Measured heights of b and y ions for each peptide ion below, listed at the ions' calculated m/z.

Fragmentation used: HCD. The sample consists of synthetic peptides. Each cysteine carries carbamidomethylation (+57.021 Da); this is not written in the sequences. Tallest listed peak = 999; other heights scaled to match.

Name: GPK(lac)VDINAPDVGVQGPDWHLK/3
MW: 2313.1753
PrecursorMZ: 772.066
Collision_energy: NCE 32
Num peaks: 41
147.113 948 y1
155.081 156 b2
260.197 564 y2
285.150 65 b5 2+
292.171 23 y4 2+
355.198 999 b3
397.256 252 y3
398.211 47 y6 2+
398.714 103 b7 2+
426.722 108 y7 2+
434.232 58 b8 2+
454.266 292 b4
540.272 148 b10 2+
540.285 148 y9 2+
569.293 268 b5
583.335 280 y4
618.330 226 y11 2+
675.844 43 y12 2+
682.377 122 b6
698.362 200 y5
724.370 214 y13 2+
760.391 124 b15 2+
795.415 380 y6
796.420 147 b7
816.910 37 y15 2+
852.436 945 y7
866.431 43 b17 2+
867.457 176 b8
873.452 65 y16 2+
980.495 310 y8
980.500 310 y18 2+
1028.000 87 b19 2+
1079.537 310 b10
1079.563 310 y9
1080.558 67 y19 2+
1084.542 123 b20 2+
1136.585 467 y10
1178.605 18 b11
1235.653 302 y11
1350.680 50 y12
1447.733 176 y13

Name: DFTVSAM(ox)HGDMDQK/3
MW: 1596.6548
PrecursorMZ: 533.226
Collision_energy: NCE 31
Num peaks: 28
138.089 15 y2 2+
147.113 999 y1
261.123 36 y4 2+
263.103 834 b2
275.171 716 y2
347.147 68 y6 2+
364.150 291 b3
390.198 154 y3
415.677 160 y7 2+
453.195 64 b8 2+
463.219 68 b4
489.194 263 y8 2+
521.239 190 y4
539.219 9 b10 2+
568.229 776 y10 2+
604.739 20 b11 2+
617.763 364 y11 2+
621.288 6 b6
662.253 16 b12 2+
668.287 534 y12 2+
693.287 391 y6
726.282 8 b13 2+
830.346 348 y7
905.382 6 b8
977.382 83 y8
1048.419 27 y9
1135.451 89 y10
1234.519 14 y11

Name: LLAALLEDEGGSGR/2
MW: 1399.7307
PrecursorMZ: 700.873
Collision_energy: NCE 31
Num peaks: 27
175.119 338 y1
227.175 815 b2
232.140 48 y2
298.213 646 b3
319.172 11 y3
369.250 684 b4
376.194 80 y4
433.215 364 y5
460.209 76 y9 2+
482.334 159 b5
516.751 36 y10 2+
552.270 2 y11 2+
562.258 330 y6
587.789 9 y12 2+
595.418 14 b6
677.285 324 y7
724.460 10 b7
806.328 768 y8
919.412 999 y9
968.530 9 b9
1025.551 8 b10
1032.496 426 y10
1082.573 3 b11
1103.533 330 y11
1169.605 6 b12
1174.570 587 y12
1287.654 12 y13

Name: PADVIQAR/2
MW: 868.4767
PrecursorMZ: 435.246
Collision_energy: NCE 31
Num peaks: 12
169.097 375 b2
175.119 771 y1
246.156 86 y2
284.124 436 b3
374.215 100 y3
383.193 185 b4
487.299 367 y4
496.277 34 b5
586.367 327 y5
624.335 37 b6
701.394 999 y6
772.431 988 y7

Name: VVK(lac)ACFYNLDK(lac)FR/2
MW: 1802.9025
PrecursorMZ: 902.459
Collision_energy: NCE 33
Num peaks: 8
175.119 999 y1
199.144 171 b2
399.260 717 b3
522.303 596 y3
637.330 227 y4
864.457 497 y6
1027.521 790 y7
1174.589 559 y8

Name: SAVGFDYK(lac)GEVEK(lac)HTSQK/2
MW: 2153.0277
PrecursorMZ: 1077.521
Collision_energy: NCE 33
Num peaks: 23
147.113 115 y1
159.076 198 b2
258.145 307 b3
275.171 85 y2
315.166 163 b4
362.203 231 y3
462.235 64 b5
463.251 278 y4
577.262 57 b6
600.310 398 y5
789.394 138 y12 2+
800.426 316 y6
929.469 307 y7
940.439 97 b16 2+
940.441 97 b8
998.487 78 y16 2+
1028.537 258 y8
1157.580 120 y9
1214.601 999 y10
1414.717 297 y11
1577.781 187 y12
1692.807 202 y13
1896.897 68 y15

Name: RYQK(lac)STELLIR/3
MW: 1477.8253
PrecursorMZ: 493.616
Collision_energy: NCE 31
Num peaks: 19
175.119 999 y1
201.147 11 y3 2+
224.619 5 b3 2+
288.203 147 y2
320.172 32 b2
324.677 110 b4 2+
372.734 18 y6 2+
401.287 287 y3
448.230 302 b3
514.371 397 y4
516.308 10 y8 2+
643.414 302 y5
648.346 210 b4
735.378 50 b5
744.461 158 y6
831.493 135 y7
836.426 30 b6
965.469 98 b7
1078.553 2 b8